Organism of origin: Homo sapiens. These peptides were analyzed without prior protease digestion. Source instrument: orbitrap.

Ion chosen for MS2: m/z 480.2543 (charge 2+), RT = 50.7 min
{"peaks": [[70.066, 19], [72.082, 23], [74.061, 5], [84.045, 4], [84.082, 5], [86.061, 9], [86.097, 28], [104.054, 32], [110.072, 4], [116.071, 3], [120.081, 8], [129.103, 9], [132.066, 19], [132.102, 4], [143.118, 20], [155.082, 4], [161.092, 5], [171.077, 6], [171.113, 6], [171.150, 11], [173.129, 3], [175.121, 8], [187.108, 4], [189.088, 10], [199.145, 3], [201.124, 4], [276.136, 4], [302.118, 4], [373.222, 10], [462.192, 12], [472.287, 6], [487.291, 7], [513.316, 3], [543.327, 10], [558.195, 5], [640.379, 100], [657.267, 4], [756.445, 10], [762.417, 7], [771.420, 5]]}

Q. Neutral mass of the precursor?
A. With 1.00728 as the proton mass, (m/z − 1.00728) × 2 = 958.494 Da.

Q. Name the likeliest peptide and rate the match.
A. {"STMPGLPTR": "99%"}

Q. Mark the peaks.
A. Imm-P at 70.066, Imm-T at 74.061, Imm-L/I at 86.097, Imm-M at 104.054, GL-CO internal at 143.118, PG internal at 155.082, a2 at 161.092, b2-H2O at 171.077, GL internal at 171.113, y1 at 175.121, b2 at 189.088, b3-H2O at 302.118, y3 at 373.222, y5 at 543.327, y6 at 640.379, y7 at 771.420

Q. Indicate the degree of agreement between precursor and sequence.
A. m/z (calc) = 480.2526; error = +3.6 ppm.